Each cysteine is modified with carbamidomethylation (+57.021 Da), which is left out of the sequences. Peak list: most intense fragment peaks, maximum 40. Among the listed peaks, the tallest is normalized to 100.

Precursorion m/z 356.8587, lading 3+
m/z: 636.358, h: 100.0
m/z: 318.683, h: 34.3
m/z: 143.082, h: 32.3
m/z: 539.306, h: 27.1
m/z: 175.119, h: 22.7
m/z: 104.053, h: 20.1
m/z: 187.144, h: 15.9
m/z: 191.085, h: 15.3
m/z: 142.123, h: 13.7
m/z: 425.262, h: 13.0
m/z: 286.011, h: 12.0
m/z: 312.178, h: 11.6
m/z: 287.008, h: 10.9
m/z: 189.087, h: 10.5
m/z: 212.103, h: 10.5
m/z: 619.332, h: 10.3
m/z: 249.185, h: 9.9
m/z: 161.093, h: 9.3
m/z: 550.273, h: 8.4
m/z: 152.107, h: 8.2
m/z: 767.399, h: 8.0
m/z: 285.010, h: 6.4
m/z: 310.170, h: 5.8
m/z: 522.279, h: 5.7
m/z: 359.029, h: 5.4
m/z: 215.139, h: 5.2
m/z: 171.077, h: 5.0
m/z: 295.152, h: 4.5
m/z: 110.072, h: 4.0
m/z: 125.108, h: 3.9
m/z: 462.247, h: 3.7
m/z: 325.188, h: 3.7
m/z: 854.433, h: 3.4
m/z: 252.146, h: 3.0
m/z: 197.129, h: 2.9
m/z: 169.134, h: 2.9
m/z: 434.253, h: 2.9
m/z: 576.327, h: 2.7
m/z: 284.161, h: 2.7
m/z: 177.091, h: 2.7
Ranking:
  LTSMPNLHR (prob. 0.99)
Modifications: none; Elemental formula: C45H77N15O13S; Calculated mass: 1067.5546 Da; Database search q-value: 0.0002; Source protein: Chemotaxis protein CheV (VC_2202, Q9KQ05); Taxon: Vibrio cholerae; Measured neutral mass: 1067.554 Da
Fragment assignments:
175.119	y1
312.178	y2
425.262	y3
539.306	y4
636.358	y5
318.683	y5^2
767.399	y6
854.433	y7
215.139	b2
295.152	y2-17
522.279	y4-17
619.332	y5-17
310.170	y5-17^2
197.129	b2-18
284.161	b3-18
187.144	a2
161.093	int(TS-28)
171.077	int(TS-18)
189.087	int(TS)
212.103	int(PN)
325.188	int(PNL)
462.247	int(PNLH)
104.053	Imm-M
110.072	Imm-H

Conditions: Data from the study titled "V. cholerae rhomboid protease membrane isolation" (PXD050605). The sample was taken from Vibrio cholerae O1 biovar El Tor str. N16961. Experimental condition: strain: N16961; material: membrane fraction; fraction: gel band 10. Enzyme used for proteolysis: trypsin. Mass spectrometer used: Orbitrap Fusion Lumos.